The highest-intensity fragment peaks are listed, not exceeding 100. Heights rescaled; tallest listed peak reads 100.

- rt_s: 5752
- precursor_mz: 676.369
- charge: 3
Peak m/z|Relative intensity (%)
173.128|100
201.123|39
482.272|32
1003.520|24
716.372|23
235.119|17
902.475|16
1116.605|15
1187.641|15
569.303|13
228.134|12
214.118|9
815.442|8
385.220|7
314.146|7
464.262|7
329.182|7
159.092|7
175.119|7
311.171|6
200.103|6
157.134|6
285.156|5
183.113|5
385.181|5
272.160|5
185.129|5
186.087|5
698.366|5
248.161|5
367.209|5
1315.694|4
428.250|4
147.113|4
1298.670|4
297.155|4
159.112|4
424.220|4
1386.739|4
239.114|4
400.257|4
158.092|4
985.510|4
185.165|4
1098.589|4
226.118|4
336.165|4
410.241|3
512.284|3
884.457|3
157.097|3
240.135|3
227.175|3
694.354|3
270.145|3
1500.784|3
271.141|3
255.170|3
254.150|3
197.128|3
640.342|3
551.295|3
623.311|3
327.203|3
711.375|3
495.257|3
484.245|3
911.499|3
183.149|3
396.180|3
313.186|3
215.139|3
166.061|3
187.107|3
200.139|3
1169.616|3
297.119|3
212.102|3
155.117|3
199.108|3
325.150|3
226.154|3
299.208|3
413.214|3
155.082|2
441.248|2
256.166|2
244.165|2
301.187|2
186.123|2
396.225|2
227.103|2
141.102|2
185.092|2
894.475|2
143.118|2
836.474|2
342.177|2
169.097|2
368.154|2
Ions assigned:
- y1, 147.11
- y2, 248.16
- y3, 385.22
- y4, 482.27
- y5, 569.30
- y5++, 285.16
- y6, 716.37
- y7, 815.44
- y8, 902.48
- y9, 1003.52
- y10, 1116.61
- y11, 1187.64
- y12, 1315.69
- y13, 1386.74
- y14, 1500.78
- b2, 201.12
- b3, 272.16
- b4, 329.18
- b5, 428.25
- b10, 911.50
- y3-H2O, 367.21
- y4-H2O, 464.26
- y5-H2O, 551.30
- y6-H2O, 698.37
- y8-H2O, 884.46
- y9-H2O, 985.51
- y10-H2O, 1098.59
- y12-NH3, 1298.67
- b2-H2O, 183.11
- b3-H2O, 254.15
- b4-H2O, 311.17
- b5-H2O, 410.24
- b10-NH3, 894.48
- a2, 173.13
- a3, 244.17
- a4, 301.19
- a5, 400.26
- int GV, 157.10
- int LA-CO, 157.13
- int NA-CO, 158.09
- int SV-CO, 159.11
- int SV-H2O, 169.10
- int SP, 185.09
- int LA, 185.13
- int NA, 186.09
- int VN-CO, 186.12
- int SV, 187.11
- int LT-H2O, 197.13
- int AQ, 200.10
- int VN, 214.12
- int LT, 215.14
- int AGV, 228.13
- int PH, 235.12
- int HT, 239.11
- int GVV, 256.17
- int AQA, 271.14
- int VVN, 313.19
- int NAQ, 314.15
- int AGVV, 327.20
- int PHT, 336.17
- int NAQA, 385.18
- int VNAQ, 413.21
Ranking:
* SLAGVVNAQALTSVFSPHTK 0.99
PTMs: none
Formula: C90H147N25O28
Intensity explained: 82%
Bonds covered: 18 of 19
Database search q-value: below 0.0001
Stretches of unproven order: S1-L2

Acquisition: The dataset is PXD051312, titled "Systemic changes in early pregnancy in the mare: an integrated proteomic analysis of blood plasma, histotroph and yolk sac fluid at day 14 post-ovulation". Biological source: Equus caballus. Proteolysis was carried out with trypsin. Fragmentation | HCD.